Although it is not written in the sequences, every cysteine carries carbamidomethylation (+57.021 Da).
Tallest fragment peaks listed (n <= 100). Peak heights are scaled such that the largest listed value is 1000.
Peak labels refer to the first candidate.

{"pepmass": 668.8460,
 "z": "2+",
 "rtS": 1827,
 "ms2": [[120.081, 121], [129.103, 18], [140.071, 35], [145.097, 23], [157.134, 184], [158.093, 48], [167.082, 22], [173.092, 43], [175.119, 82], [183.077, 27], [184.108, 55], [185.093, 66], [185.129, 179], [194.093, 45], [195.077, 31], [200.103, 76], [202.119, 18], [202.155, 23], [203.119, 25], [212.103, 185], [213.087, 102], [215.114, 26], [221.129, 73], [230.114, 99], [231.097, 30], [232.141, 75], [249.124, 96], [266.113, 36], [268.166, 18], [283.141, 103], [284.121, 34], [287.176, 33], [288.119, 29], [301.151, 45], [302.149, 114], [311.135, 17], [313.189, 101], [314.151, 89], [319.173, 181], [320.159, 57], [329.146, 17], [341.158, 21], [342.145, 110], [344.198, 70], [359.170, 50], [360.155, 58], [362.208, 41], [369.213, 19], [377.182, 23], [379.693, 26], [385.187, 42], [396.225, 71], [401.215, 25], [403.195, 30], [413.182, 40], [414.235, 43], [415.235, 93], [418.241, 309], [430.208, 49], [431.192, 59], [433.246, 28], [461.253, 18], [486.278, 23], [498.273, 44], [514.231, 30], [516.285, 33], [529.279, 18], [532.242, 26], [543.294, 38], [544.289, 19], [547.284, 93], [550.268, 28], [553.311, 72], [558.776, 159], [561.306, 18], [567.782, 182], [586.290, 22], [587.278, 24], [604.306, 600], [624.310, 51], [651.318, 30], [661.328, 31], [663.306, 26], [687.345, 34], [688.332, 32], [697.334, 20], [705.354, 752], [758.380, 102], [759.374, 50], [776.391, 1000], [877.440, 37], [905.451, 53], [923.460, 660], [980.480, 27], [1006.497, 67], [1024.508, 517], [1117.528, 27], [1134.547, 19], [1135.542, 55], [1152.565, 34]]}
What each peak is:
- F immonium, 120.081
- AT-CO internal, 145.097
- a2, 157.134
- y1-NH3, 158.093
- AT internal, 173.092
- y1, 175.119
- b2, 185.129
- AQ internal, 200.103
- QT-CO internal, 202.119
- QT-H2O internal, 212.103
- y2-NH3, 215.114
- TF-CO internal, 221.129
- QT internal, 230.114
- y2, 232.141
- TF internal, 249.124
- AQT-H2O internal, 283.141
- TGE internal, 288.119
- AQT internal, 301.151
- y3-NH3, 302.149
- b3, 313.189
- y3, 319.173
- TFA internal, 320.159
- QTF-H2O internal, 359.170
- QTF internal, 377.182
- y8-H2O++, 379.693
- b4-H2O, 396.225
- y4-NH3, 401.215
- b4, 414.235
- y4, 418.241
- y5-H2O, 529.279
- b5-H2O, 543.294
- y5, 547.284
- b5, 561.306
- y11-H2O++, 567.782
- y6-H2O, 586.290
- y6-NH3, 587.278
- y6, 604.306
- y7-H2O, 687.345
- y7-NH3, 688.332
- y7, 705.354
- y8-H2O, 758.380
- y8, 776.391
- y9-H2O, 905.451
- y9, 923.460
- y10-H2O, 1006.497
- y10, 1024.508
- y11-H2O, 1134.547
- y11-NH3, 1135.542
- y11, 1152.565
Peptide call: LAQTFATGEVSGR
Confidence in the match: almost certain, 99%
PTMs: none; Monoisotopic mass: 1335.6783 Da; Source protein: Phenylethanolamine N-methyltransferase (PNMT, P11086); Protein's organism: Homo sapiens; Precursor neutral mass: 1335.677 Da; Residues the ladder does not order: L1-A2

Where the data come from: The sample was sourced from Homo sapiens. Fragmentation was done with HCD.